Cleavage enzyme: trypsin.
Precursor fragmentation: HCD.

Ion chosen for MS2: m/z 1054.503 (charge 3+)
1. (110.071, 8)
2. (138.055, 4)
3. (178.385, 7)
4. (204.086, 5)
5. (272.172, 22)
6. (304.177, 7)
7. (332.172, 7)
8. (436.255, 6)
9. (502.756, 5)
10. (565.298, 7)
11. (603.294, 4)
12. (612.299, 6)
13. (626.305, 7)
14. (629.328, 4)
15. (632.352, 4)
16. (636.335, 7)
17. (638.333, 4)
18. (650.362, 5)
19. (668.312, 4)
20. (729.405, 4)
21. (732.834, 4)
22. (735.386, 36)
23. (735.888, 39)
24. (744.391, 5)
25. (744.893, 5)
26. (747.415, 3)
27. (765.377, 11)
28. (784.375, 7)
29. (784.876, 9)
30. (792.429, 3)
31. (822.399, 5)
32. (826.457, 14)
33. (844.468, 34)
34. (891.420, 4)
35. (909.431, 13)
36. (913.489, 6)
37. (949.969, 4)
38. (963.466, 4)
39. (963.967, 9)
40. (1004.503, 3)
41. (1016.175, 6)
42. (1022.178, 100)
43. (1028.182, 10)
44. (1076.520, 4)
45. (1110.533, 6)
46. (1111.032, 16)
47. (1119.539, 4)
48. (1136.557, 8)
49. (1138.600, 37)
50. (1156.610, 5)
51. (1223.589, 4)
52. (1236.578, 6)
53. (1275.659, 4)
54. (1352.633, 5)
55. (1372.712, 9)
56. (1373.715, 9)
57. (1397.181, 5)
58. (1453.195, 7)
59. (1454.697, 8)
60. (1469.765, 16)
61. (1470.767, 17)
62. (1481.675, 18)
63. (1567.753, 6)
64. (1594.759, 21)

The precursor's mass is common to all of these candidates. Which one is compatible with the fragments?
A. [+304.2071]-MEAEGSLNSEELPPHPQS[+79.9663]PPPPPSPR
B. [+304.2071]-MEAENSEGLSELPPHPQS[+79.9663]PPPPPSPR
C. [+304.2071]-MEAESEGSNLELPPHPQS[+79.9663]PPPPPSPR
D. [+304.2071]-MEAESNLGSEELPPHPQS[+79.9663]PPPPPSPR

[+304.2071]-MEAEGSLNSEELPPHPQS[+79.9663]PPPPPSPR, option A. Series b and y, matched ions: 19 for A, 15 for B, 15 for C and 17 for D.

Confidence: very strong
Peak annotations: 735.888 [y14-H3PO4++ 13C]; 1138.600 [y11-H3PO4+]; 735.386 [y14-H3PO4++]; 844.468 [y8+]; 272.172 [y2+]; 1594.759 [b12+]; 1481.675 [b11+]; 1470.767 [y14-H3PO4+ 13C]; 1469.765 [y14-H3PO4+]; 1111.032 [b18-H3PO4++ 13C]; 826.457 [y8-H2O+]; 909.431 [b6+]; 765.377 [b4+]; 784.876 [y14++ 13C]; 1373.715 [y13-H3PO4+ 13C]; 1372.712 [y13-H3PO4+]; 1136.557 [b8+]; 110.071 [Imm-H]; 636.335 [b3+]; 784.375 [y14++]; 332.172 [int PPH]; 565.298 [b2+]; 1236.578 [y11+]; 913.489 [y9-H3PO4+]; 1110.533 [b18-H3PO4++]; 436.255 [b1+]; 1567.753 [y14+]; 822.399 [b5+]; 1352.633 [b10+]; 650.362 [y6+]; 638.333 [y12-H3PO4++]; 1275.659 [y12-H3PO4+]; 1119.539 [b8-NH3+]; 963.466 [b15++]; 891.420 [b6-H2O+]; 1223.589 [b9+]; 729.405 [y7-H2O+]; 632.352 [y6-H2O+]; 1004.503 [b7-H2O+]; 747.415 [y7+]